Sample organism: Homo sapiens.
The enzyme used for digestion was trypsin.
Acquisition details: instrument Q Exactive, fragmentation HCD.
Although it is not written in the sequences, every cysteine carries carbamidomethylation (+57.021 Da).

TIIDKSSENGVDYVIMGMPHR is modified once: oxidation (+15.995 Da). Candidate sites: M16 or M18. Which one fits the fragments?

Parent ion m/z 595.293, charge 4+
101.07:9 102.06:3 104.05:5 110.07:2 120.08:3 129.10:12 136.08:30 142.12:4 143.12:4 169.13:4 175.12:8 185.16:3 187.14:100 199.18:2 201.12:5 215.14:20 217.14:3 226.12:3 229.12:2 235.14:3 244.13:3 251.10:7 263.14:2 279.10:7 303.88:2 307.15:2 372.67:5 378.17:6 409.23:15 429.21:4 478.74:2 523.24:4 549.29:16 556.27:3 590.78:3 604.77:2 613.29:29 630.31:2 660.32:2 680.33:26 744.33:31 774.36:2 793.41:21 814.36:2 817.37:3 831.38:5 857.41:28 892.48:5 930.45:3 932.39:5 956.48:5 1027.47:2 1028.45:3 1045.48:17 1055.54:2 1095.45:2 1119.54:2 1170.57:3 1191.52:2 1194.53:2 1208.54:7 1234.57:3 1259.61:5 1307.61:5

The signal assigned to y5(2+) at 307.15, y4 at 556.27 and y5 at 613.29 is compatible with M18 and not with M16. The site turns out to be M18: TIIDKSSENGVDYVIMGM(ox)PHR.

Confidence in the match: very high, 99%
Identified fragments: 175.12: y1 | 409.23: y3 | 556.27: y4 | 613.29: y5 | 307.15: y5(2+) | 744.33: y6 | 372.67: y6(2+) | 857.41: y7 | 429.21: y7(2+) | 956.48: y8 | 478.74: y8(2+) | 1119.54: y9 | 1234.57: y10 | 215.14: b2 | 1259.61: b12 | 630.31: b12(2+) | 549.29: y5-CH4SO | 680.33: y6-CH4SO | 793.41: y7-CH4SO | 892.48: y8-CH4SO | 1055.54: y9-CH4SO | 1170.57: y10-CH4SO | 187.14: a2 | 201.12: internal ID-CO | 229.12: internal ID | 235.14: internal YV-CO | 244.13: internal DK | 251.10: internal DY-CO | 263.14: internal YV | 279.10: internal DY | 378.17: internal VDY | 102.06: imm. E | 104.05: imm. M | 110.07: imm. H | 136.08: imm. Y